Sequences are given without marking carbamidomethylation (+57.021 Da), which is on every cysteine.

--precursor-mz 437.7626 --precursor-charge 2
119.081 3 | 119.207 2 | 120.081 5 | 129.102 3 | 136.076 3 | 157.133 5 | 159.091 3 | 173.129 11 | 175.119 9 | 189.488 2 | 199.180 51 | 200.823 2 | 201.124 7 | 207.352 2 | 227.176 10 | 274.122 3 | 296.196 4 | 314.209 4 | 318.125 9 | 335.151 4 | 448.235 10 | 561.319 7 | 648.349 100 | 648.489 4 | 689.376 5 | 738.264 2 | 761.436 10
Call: LISLICR, near certain
Modified residues: only the fixed ones | Molecular formula: C38H71N11O10S | Calculated monoisotopic mass: 873.5106 Da | Precursor error: +0.0 ppm | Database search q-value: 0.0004 | Protein: Podocalyxin (PODXL, O00592) | Position in protein: 376-382 | Species: Homo sapiens | Residues whose order the peaks leave open: none
Interpreted peaks:
internal-IS-CO	173.129
y1	175.119
a2	199.180
internal-IS	201.124
b2	227.176
internal-IC	274.122
b3-H2O	296.196
b3	314.209
y2-NH3	318.125
y2	335.151
y3	448.235
y4	561.319
y5	648.349
y6	761.436

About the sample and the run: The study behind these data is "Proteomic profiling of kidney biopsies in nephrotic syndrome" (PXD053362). The sample under study is from Homo sapiens. Experimental condition: material: laser-microdissected kidney biopsy tissue (FFPE); clinical group: idiopathic nephrotic syndrome. The digesting enzyme was trypsin. Acquired on Orbitrap Exploris 480 with HCD.